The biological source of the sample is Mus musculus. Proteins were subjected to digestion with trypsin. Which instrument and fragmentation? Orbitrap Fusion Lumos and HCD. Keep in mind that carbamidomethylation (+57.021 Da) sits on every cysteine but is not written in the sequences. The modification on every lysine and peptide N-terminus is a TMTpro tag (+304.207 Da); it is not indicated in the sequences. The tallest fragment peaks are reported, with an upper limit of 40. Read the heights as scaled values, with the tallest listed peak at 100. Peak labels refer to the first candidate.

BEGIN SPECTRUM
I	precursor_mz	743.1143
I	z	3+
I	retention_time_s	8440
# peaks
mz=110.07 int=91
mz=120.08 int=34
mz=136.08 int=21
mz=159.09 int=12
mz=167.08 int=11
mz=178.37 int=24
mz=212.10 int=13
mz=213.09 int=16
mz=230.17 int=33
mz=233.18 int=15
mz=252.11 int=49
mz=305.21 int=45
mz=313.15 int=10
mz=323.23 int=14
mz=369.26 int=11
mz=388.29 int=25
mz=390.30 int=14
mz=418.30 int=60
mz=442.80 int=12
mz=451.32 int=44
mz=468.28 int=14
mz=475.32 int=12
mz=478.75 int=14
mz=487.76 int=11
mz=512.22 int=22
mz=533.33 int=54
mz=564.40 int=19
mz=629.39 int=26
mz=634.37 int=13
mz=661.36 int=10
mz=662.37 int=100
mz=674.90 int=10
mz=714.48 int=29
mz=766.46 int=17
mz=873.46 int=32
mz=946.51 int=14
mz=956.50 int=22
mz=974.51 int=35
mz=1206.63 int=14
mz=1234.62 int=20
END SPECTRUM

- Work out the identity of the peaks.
  451.32: y1 +K | 564.40: y2 +L | 766.46: y4 +SD | 369.26: b1++ +K | 442.80: b2++ +F | 674.90: b6++ | 120.08: imm(F) | 136.08: imm(Y) | 305.21: cleaved tag

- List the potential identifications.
  KFPFGYISDLK (prob. 0.99)

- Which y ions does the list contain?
  y1, y2 and y4.

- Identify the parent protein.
  Leukocyte elastase inhibitor A (Serpinb1a, Q9D154), residues 203 to 213 (other genes whose proteins hold it: 1).

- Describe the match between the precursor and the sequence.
  The theoretical value, m/z 743.1151, yields a relative error of -1.1 ppm.

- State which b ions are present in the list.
  b1, b2 and b6.